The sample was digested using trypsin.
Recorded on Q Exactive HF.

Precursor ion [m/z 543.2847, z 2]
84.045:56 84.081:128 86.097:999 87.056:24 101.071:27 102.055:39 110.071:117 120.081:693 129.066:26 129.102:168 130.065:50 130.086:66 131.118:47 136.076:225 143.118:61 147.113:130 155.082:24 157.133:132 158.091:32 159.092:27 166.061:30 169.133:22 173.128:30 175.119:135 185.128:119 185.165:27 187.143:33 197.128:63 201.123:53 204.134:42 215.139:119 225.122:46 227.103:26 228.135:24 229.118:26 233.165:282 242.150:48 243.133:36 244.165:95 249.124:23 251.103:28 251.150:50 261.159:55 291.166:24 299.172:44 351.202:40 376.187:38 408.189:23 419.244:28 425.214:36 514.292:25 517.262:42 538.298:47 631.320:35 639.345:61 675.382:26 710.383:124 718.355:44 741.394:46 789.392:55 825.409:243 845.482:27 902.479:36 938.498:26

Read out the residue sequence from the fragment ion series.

With m/z 543.2847 and charge 2+, the precursor has a neutral mass of 1084.555 Da.

Reading the y ions from the C-terminus, with water plus a proton (19.018) as the start:
y1 175.119: +156.101 = R
y3 425.214: +250.095 = a gap, perhaps S + Y
y4 538.298: +113.084 = L/I
y5 639.345: +101.047 = T
y6 710.383: +71.038 = A
y7 825.409: +115.026 = D
y8 938.498: +113.089 = L/I
The whole peptide (MH+) lies 147.06 above the last y ion, matching F

b-ion ladder, read starting at the N-terminus, from a single proton (1.007):
b2 261.159: +260.152 = a gap, perhaps F + L/I
b3 376.187: +115.028 = D

So far the sequence reads FLDATL<250.095>R, with masses in place of the unread parts. Read L as L or I.

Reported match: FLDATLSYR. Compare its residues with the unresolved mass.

SY accounts for the 250.095 gap (calc. 250.095).
The peptide's calculated mass is 1084.555 Da.

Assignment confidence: 0.99
Fragment annotation: {"immonium L/I": 86.097, "immonium F": 120.081, "immonium Y": 136.076, "y1-NH3": 158.091, "int. LS-CO": 173.128, "y1": 175.119, "int. TL-CO": 187.143, "int. TL-H2O": 197.128, "int. LS": 201.123, "int. TL": 215.139, "int. LD": 229.118, "a2": 233.165, "int. SY": 251.103, "b2": 261.159, "b3": 376.187, "y3-NH3": 408.189, "y3": 425.214, "y4": 538.298, "y5": 639.345, "y6": 710.383, "y7": 825.409, "y8": 938.498}
Apparently also in the isolation window: IALASPDMIR/2 at m/z 543.80, with b2 185.128, y3 419.244, y5 631.320, y6 718.355, y7 789.392, y8 902.479